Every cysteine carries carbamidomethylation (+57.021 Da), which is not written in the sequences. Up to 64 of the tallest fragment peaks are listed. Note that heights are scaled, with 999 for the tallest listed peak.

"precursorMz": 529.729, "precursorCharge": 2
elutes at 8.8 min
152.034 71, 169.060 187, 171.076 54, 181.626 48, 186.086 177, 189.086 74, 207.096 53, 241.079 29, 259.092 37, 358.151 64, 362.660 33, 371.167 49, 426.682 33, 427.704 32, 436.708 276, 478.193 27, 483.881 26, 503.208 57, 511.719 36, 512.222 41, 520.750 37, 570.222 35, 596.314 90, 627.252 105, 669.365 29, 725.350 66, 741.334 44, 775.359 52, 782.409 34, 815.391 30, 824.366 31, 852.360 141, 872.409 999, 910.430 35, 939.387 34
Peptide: YGHPDGPQST, probability 0.99
Modifications: none | Calculated monoisotopic mass: 1057.4465 Da | Bonds covered: 6 of 9 | Protein: Protein translocation protein SEC63 (SEC63, P14906) | Residues: 195-204 | Organism: Saccharomyces cerevisiae | Measured neutral mass: 1057.443 Da | Cleavage: one end was not made by the enzyme | Order not shown by the fragments: Y1-H3, P4-D5
Annotated peaks: 852.360 b8 | 627.252 b6 | 189.086 y2-H2O | 358.151 b3 | 207.096 y2 | 570.222 b5 | 939.387 b9 | 426.682 b8²⁺ | 362.660 b7²⁺ | 824.366 a8

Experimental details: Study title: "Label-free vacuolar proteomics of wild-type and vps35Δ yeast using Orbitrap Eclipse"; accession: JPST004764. Sampled organism(s): Saccharomyces cerevisiae. Conditions of this sample: strain: BY4741; material: isolated vacuoles; genotype: wild type; time: stationary phase. Proteins were proteolysed with trypsin. These are HCD spectra acquired on Orbitrap Eclipse.